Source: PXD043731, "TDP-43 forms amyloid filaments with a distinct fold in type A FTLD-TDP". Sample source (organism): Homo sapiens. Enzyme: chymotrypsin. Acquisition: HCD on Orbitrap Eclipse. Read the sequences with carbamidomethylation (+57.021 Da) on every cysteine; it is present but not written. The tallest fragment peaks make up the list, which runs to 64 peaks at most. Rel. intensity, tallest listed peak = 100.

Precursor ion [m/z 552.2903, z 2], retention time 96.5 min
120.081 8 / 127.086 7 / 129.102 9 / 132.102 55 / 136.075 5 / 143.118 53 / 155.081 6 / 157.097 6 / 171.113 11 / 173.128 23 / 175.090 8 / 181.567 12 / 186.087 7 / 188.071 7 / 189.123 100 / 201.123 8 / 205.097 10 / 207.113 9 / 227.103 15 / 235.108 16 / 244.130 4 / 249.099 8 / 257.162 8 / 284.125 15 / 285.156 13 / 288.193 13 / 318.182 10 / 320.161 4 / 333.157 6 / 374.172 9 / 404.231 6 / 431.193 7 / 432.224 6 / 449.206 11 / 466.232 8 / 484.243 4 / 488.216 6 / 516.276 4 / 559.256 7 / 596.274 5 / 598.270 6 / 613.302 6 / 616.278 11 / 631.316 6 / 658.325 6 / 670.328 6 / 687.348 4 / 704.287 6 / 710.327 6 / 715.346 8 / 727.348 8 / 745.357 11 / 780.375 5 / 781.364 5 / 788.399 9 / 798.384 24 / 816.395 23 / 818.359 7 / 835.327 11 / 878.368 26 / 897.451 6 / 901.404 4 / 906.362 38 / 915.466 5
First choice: SLGPEFGGAVGL (prob. 99%)
Mods: none
Monoisotopic mass: 1102.5659 Da
Precursor mass error: +0.2 ppm
Matched intensity: 59%
Backbone bonds with an ion: 7 of 11
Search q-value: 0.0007
Measured neutral mass: 1102.566 Da
Residues the ladder does not order: S1-L2, G3-E5
Peak identities: 120.08 imm(F), 127.09 GP-CO internal, 129.10 VG-CO internal, 132.10 y1, 155.08 GP internal, 157.10 VG internal, 171.11 y2-H2O, 173.13 a2, 186.09 GGA internal, 189.12 y2, 201.12 b2, 205.10 FG internal, 227.10 PE internal, 284.13 GPE internal, 285.16 GGAV internal, 288.19 y3, 333.16 FGGA internal, 374.17 PEF internal, 431.19 GPEF internal, 466.23 b5-H2O, 484.24 b5, 488.22 PEFGG internal, 559.26 PEFGGA internal, 613.30 b6-H2O, 631.32 b6, 670.33 b7-H2O, 727.35 b8-H2O, 745.36 b8, 788.40 a9, 798.38 b9-H2O, 816.40 b9, 897.45 b10-H2O, 915.47 b10